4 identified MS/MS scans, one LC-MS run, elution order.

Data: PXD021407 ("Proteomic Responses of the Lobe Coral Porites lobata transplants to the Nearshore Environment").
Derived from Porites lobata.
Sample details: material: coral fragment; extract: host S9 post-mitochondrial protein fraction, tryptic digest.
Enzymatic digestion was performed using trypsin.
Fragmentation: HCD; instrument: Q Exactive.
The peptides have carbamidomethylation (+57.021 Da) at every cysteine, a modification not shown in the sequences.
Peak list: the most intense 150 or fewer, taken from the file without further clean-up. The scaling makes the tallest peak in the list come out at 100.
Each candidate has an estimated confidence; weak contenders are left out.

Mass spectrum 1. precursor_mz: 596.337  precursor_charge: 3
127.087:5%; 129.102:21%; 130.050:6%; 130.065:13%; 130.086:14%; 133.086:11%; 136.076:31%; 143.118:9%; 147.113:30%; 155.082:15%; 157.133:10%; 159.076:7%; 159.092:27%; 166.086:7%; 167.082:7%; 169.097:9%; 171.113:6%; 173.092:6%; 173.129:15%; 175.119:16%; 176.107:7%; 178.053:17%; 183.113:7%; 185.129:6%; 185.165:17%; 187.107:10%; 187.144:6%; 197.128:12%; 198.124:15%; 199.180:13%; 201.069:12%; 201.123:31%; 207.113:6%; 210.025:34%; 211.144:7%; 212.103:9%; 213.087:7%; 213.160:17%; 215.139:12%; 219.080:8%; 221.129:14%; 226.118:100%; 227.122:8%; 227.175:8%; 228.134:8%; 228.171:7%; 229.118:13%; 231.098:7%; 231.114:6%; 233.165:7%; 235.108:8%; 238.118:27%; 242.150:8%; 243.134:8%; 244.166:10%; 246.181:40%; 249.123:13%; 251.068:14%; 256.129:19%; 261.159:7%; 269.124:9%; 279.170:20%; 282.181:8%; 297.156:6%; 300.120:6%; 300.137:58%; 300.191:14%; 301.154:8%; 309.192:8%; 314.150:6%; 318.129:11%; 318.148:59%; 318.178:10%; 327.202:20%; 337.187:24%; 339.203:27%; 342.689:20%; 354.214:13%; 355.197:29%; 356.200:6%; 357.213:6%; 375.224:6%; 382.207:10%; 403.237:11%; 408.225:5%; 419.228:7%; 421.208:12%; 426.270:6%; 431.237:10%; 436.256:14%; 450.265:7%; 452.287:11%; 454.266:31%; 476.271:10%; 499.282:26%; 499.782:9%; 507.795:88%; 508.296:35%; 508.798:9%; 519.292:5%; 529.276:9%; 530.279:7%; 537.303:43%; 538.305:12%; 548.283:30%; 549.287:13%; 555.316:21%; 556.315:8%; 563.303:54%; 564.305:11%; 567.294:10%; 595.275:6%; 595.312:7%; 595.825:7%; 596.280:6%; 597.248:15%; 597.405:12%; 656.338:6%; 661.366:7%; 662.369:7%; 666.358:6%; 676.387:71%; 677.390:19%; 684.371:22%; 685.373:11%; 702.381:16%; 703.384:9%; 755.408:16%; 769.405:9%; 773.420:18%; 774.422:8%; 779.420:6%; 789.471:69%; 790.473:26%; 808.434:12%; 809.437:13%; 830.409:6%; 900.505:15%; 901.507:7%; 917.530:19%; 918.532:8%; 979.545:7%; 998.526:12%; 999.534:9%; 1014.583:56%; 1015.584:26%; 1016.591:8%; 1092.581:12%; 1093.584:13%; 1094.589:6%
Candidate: PGTVVTFAPQILSTEVK (prob. 0.99)
PTMs: none
Monoisotopic mass: 1785.9877 Da
Share of listed intensity explained: 63%
Bonds covered: 15 of 16
Order taken from the database: P1-G2
Annotated peaks:
  127.087 a2
  129.102 y1-H2O
  130.086 y1-NH3
  147.113 y1
  155.082 b2
  159.076 int GT
  169.097 int AP
  173.129 int TV-CO
  183.113 int TV-H2O
  198.124 int PQ-CO
  199.180 int IL-CO
  201.123 int TV
  213.087 int TE-H2O
  221.129 int TF-CO
  226.118 int PQ
  227.122 int PQ 13C
  227.175 int IL
  228.134 a3
  228.171 y2-H2O
  229.118 int EV
  231.098 int TE
  231.114 int TF-H2O
  238.118 b3-H2O
  242.150 int QI
  246.181 y2
  249.123 int TF
  256.129 b3
  282.181 int TVV-H2O
  297.156 int APQ
  300.120 int STE-H2O
  300.191 int TVV
  318.129 int STE
  327.202 a4
  337.187 b4-H2O
  339.203 int PQI
  355.197 b4
  356.200 b4 13C
  357.213 y3-H2O
  375.224 y3
  419.228 int VTFA
  426.270 a5
  436.256 b5-H2O
  450.265 y8-H2O^2+
  452.287 int PQIL
  454.266 b5
  476.271 y4
  499.282 y9-NH3^2+
  499.782 y9-NH3^2+ 13C
  507.795 y9^2+
  508.296 y9^2+ 13C
  508.798 y9^2+ 13C2
  537.303 b6-H2O
  538.305 b6-H2O 13C
  555.316 b6
  556.315 b6 13C
  563.303 y5
  564.305 y5 13C
  676.387 y6
  677.390 y6 13C
  684.371 b7-H2O
  685.373 b7-H2O 13C
  702.381 b7
  703.384 b7 13C
  755.408 b8-H2O
  773.420 b8
  774.422 b8 13C
  789.471 y7
  790.473 y7 13C
  900.505 y8-NH3
  901.507 y8-NH3 13C
  917.530 y8
  918.532 y8 13C
  998.526 b10
  999.534 b10 13C
  1014.583 y9
  1015.584 y9 13C
  1016.591 y9 13C2

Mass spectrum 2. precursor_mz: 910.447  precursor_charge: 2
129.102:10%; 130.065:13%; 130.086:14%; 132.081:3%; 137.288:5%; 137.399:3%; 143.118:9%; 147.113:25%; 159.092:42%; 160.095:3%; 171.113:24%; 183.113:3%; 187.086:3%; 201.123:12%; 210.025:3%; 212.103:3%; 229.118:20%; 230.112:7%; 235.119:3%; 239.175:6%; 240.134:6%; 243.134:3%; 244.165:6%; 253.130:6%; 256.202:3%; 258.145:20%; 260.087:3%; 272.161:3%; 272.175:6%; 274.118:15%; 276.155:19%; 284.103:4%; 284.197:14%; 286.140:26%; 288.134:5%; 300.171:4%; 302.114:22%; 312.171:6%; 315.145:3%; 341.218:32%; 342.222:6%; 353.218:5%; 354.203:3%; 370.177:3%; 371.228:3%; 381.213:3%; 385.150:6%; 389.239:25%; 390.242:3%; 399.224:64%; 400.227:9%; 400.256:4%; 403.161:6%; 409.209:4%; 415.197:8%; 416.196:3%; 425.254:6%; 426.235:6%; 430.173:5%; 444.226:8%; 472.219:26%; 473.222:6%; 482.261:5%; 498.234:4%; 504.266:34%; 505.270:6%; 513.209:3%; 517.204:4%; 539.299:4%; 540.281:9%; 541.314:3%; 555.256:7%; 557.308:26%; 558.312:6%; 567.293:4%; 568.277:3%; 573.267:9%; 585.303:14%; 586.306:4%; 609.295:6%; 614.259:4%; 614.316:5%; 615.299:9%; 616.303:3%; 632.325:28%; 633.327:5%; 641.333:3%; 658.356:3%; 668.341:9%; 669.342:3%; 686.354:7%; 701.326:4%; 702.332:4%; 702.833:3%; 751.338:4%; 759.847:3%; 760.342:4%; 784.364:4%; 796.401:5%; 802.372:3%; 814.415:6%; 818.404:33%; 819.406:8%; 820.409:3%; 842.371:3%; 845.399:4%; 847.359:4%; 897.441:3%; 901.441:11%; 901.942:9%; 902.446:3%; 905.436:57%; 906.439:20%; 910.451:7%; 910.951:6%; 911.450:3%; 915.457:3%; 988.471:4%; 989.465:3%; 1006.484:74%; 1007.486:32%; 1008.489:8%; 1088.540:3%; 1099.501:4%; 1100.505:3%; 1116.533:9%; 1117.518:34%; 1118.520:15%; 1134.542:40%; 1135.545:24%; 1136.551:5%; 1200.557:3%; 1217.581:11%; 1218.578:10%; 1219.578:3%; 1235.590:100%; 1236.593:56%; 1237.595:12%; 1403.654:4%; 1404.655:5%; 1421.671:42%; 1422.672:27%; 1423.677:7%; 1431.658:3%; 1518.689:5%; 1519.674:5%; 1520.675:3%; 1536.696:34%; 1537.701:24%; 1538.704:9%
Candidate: LGIDWTQTSWQDLEK (prob. 0.99)
PTMs: none
Monoisotopic mass: 1818.8788 Da
Share of listed intensity explained: 85%
Bonds covered: 13 of 14
Order taken from the database: L1-G2
Annotated peaks:
  129.102 y1-H2O
  130.086 y1-NH3
  143.118 a2
  147.113 y1
  159.092 immonium W
  160.095 immonium W 13C
  171.113 b2
  201.123 int ID-CO
  212.103 int TQ-H2O
  229.118 int ID
  230.112 int TQ
  243.134 int LE
  256.202 a3
  258.145 y2-H2O
  274.118 int SW
  276.155 y2
  284.197 b3
  286.140 int GID
  288.134 int WT
  302.114 int DW
  315.145 int WQ
  371.228 y3-H2O
  381.213 b4-H2O
  385.150 int DWT-H2O
  389.239 y3
  390.242 y3 13C
  399.224 b4
  400.227 b4 13C
  403.161 int DWT
  415.197 int IDW
  416.196 int WTQ
  430.173 int WQD
  472.219 int GIDW
  473.222 int GIDW 13C
  504.266 y4
  505.270 y4 13C
  517.204 int SWQD
  557.308 a5
  558.312 a5 13C
  567.293 b5-H2O
  585.303 b5
  586.306 b5 13C
  609.295 y10-H2O^2+
  614.316 y5-H2O
  615.299 y5-NH3
  616.303 y5-NH3 13C
  632.325 y5
  633.327 y5 13C
  658.356 a6
  668.341 b6-H2O
  669.342 b6-H2O 13C
  686.354 b6
  759.847 y12-H2O^2+
  760.342 y12-NH3^2+
  796.401 b7-H2O
  814.415 b7
  818.404 y6
  819.406 y6 13C
  820.409 y6 13C2
  845.399 y14-NH3^2+
  897.441 b8-H2O
  901.441 precursor-H2O^2+
  901.942 precursor-H2O^2+ 13C
  902.446 precursor-H2O^2+ 13C2
  905.436 y7
  906.439 y7 13C
  910.451 precursor^2+
  910.951 precursor^2+ 13C
  911.450 precursor^2+ 13C2
  915.457 b8
  988.471 y8-H2O
  1006.484 y8
  1007.486 y8 13C
  1008.489 y8 13C2
  1116.533 y9-H2O
  1117.518 y9-NH3
  1118.520 y9-NH3 13C
  1134.542 y9
  1135.545 y9 13C
  1136.551 y9 13C2
  1217.581 y10-H2O
  1218.578 y10-H2O 13C
  1219.578 y10-H2O 13C2
  1235.590 y10
  1236.593 y10 13C
  1237.595 y10 13C2
  1403.654 y11-H2O
  1404.655 y11-NH3
  1421.671 y11
  1422.672 y11 13C
  1423.677 y11 13C2
  1431.658 b12
  1518.689 y12-H2O
  1519.674 y12-NH3
  1520.675 y12-NH3 13C
  1536.696 y12
  1537.701 y12 13C
  1538.704 y12 13C2

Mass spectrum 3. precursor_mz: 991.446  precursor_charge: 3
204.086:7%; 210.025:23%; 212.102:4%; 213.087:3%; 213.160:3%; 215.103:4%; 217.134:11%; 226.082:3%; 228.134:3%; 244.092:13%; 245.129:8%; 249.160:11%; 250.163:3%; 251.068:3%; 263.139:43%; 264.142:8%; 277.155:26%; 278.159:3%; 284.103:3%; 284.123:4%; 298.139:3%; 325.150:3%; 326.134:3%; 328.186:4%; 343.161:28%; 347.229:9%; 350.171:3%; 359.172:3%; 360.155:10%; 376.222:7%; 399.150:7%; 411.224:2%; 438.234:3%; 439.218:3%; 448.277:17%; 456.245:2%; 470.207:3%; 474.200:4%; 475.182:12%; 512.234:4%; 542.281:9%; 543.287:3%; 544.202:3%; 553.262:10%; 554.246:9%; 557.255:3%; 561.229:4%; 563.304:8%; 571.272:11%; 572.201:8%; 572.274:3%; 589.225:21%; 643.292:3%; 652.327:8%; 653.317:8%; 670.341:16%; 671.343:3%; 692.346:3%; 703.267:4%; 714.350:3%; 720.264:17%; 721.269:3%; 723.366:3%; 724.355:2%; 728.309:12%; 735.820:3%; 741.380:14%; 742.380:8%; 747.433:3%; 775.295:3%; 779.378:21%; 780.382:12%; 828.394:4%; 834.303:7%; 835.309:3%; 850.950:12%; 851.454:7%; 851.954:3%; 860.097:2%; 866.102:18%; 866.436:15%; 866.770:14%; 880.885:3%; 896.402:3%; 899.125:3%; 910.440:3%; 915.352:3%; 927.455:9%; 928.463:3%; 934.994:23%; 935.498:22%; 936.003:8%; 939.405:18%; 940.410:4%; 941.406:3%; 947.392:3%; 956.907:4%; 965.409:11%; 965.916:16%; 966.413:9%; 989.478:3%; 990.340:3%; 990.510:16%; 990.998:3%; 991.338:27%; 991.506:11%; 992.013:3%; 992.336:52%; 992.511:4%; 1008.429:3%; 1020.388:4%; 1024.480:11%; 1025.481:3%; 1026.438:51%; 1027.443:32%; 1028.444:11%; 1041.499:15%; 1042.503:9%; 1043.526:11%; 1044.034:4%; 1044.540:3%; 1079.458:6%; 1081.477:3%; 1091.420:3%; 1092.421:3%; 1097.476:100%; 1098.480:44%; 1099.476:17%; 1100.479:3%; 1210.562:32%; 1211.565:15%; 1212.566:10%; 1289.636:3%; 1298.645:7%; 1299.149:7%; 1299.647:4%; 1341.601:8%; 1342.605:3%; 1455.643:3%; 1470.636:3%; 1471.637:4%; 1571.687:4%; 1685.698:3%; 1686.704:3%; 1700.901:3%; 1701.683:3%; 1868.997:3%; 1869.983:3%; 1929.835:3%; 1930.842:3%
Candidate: QDVLDVAWNPFDDNMIASCSEDTTVK via the M+2 peak (prob. 0.99)
PTMs: only the fixed ones
Monoisotopic mass: 2969.3059 Da
Share of listed intensity explained: 58%
Bonds covered: 20 of 25
Order taken from the database: Q1-D2, P10-F11, T24-K26
Annotated peaks:
  212.102 int NP
  213.160 int VL
  215.103 int DV
  217.134 int PF-CO
  226.082 b2-H2O
  244.092 b2
  245.129 int PF
  325.150 b3-H2O
  326.134 b3-NH3
  328.186 int DVL
  343.161 b3
  347.229 y3
  359.172 int NPF
  360.155 int PFD
  438.234 b4-H2O
  439.218 b4-NH3
  448.277 y4
  456.245 b4
  470.207 y8^2+
  474.200 int NPFD
  475.182 int PFDD
  553.262 b5-H2O
  554.246 b5-NH3
  563.304 y5
  571.272 b5
  572.274 b5 13C
  589.225 int PFDDN
  652.327 b6-H2O
  653.317 b6-NH3
  670.341 b6
  671.343 b6 13C
  692.346 y6
  720.264 int PFDDNM
  721.269 int PFDDNM 13C
  723.366 b7-H2O
  724.355 b7-NH3
  741.380 b7
  742.380 b7 13C
  779.378 y7
  780.382 y7 13C
  927.455 b8
  928.463 b8 13C
  939.405 y8
  940.410 y8 13C
  941.406 y8 13C2
  956.907 y17-NH3^2+
  965.409 y17^2+
  965.916 y17^2+ 13C
  966.413 y17^2+ 13C2
  1008.429 y9-H2O
  1024.480 b9-NH3
  1025.481 b9-NH3 13C
  1026.438 y9
  1027.443 y9 13C
  1028.444 y9 13C2
  1041.499 b9
  1042.503 b9 13C
  1079.458 y10-H2O
  1097.476 y10
  1098.480 y10 13C
  1099.476 y10 13C2
  1100.479 y10 13C3
  1210.562 y11
  1211.565 y11 13C
  1212.566 y11 13C2
  1341.601 y12
  1342.605 y12 13C
  1455.643 y13
  1685.698 y15
  1686.704 y15 13C
  1929.835 y17
  1930.842 y17 13C

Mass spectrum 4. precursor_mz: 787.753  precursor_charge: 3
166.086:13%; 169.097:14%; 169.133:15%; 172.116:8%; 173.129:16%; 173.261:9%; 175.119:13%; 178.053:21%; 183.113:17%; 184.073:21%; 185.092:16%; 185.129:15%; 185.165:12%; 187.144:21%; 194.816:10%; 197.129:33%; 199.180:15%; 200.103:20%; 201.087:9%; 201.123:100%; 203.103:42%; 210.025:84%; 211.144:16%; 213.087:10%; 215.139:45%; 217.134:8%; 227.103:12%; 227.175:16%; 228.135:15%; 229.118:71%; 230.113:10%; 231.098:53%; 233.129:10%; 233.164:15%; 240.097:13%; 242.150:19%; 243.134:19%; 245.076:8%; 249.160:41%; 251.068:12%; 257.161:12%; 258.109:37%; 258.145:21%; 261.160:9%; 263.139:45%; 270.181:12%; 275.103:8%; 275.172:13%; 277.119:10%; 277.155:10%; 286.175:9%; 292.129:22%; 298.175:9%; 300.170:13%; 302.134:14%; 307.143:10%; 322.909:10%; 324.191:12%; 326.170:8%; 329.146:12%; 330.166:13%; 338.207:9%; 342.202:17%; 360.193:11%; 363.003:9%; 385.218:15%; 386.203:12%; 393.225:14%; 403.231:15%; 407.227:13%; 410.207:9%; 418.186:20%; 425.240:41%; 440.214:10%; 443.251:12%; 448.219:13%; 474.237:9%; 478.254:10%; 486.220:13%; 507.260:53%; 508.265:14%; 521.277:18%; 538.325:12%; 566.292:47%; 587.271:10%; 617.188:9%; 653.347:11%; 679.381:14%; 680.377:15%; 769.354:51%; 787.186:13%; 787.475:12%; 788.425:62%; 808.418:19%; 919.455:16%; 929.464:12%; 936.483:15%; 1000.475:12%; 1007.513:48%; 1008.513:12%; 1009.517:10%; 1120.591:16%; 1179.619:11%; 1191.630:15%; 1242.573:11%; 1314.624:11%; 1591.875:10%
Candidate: EVLTLDEQIQALAQELYQQK via the M+1 peak (prob. 0.99)
PTMs: none
Monoisotopic mass: 2359.2271 Da
Share of listed intensity explained: 30%
Bonds covered: 12 of 19
Order taken from the database: E1-V2, L5-Q10, Q19-K20
Annotated peaks:
  201.123 a2
  229.118 b2
  257.161 y2-H2O
  258.145 y2-NH3
  275.172 y2
  324.191 b3-H2O
  329.146 int AQE
  330.166 int TLD
  342.202 b3
  385.218 y3-H2O
  386.203 y3-NH3
  403.231 y3
  425.240 b4-H2O
  443.251 b4
  486.220 int LDEQ
  538.325 b5-H2O
  566.292 y4
  653.347 b6-H2O
  679.381 y5
  808.418 y6
  919.455 y7-NH3
  936.483 y7
  1007.513 y8
  1008.513 y8 13C
  1009.517 y8 13C2
  1120.591 y9
  1191.630 y10